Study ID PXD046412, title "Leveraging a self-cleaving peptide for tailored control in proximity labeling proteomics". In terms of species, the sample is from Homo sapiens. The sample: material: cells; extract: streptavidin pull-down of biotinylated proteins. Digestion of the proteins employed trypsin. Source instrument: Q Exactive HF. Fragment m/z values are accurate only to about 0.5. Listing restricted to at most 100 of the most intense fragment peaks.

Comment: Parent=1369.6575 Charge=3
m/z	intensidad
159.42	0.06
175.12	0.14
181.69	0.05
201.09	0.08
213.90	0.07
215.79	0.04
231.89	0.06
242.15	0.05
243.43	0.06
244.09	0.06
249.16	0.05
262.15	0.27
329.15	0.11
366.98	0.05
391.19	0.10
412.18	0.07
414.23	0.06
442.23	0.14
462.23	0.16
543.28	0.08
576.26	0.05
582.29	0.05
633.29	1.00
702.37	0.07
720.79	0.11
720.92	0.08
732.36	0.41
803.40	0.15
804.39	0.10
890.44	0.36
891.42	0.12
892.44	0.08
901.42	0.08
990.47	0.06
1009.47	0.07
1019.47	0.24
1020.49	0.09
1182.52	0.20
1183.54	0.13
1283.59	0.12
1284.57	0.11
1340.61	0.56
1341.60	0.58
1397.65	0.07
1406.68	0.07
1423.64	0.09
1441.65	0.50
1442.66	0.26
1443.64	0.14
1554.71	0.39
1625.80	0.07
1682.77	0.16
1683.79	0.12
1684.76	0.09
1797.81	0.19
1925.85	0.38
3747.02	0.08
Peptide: LM(+15.99)QEDEAIPTGGAP(+15.99)GSP(+15.99)GGLEEIFGSLDSLREEIEQMR
Match confidence: 15%
Lower-ranked matches: LM(+15.99)QEDEAIPTGGAPGSP(+15.99)GGLEEIFGSLDSLREEIEQM(+15.99)R (10%); NM(+15.99)KIHSVDQGAEHMLILSSDGKPFEYDNYSMKHLR (5%); LM(+15.99)QEDEAIPTGGAP(+15.99)GSPGGLEEIFGSLDSLREEIEQM(+15.99)R (5%)
Ions assigned, taking the likeliest candidate: y1 175.12 | b2-NH3 244.09 | b5 633.29 | y13++ or y21+++ 803.40 | b21-H2O++ 1019.47 | b17-NH3 1682.77 | b17-NH3 isotope 1683.79